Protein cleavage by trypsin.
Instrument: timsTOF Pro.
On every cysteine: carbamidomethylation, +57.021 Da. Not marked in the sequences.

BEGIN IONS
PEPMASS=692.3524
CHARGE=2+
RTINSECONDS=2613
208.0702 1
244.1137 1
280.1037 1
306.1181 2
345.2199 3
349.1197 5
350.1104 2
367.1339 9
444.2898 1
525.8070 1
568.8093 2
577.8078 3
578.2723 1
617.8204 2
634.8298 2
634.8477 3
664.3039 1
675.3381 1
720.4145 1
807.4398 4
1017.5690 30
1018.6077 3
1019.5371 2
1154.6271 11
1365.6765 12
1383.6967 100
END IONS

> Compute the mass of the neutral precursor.
Result 1382.690 Da; calc: (m/z − 1.00728) × 2.

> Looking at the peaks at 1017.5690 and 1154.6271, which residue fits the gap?
Observed difference: 137.0581. Matching residue: histidine (H). Residue mass: 137.0589.

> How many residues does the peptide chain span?
12 residues.

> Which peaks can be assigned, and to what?
345.2199: y3
349.1197: b3-H2O
350.1104: b3-NH3
367.1339: b3
568.8093: y10-H2O(2+)
634.8477: y11(2+)
664.3039: b6
720.4145: y6
807.4398: y7
1017.5690: y9
1154.6271: y10
1383.6967: precursor

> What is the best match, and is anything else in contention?
DNHPLSLFDGLR
Chance of being right: 99%

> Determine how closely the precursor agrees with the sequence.
Calculated m/z 692.3544 implies an error of -2.9 ppm.

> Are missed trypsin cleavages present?
None were missed.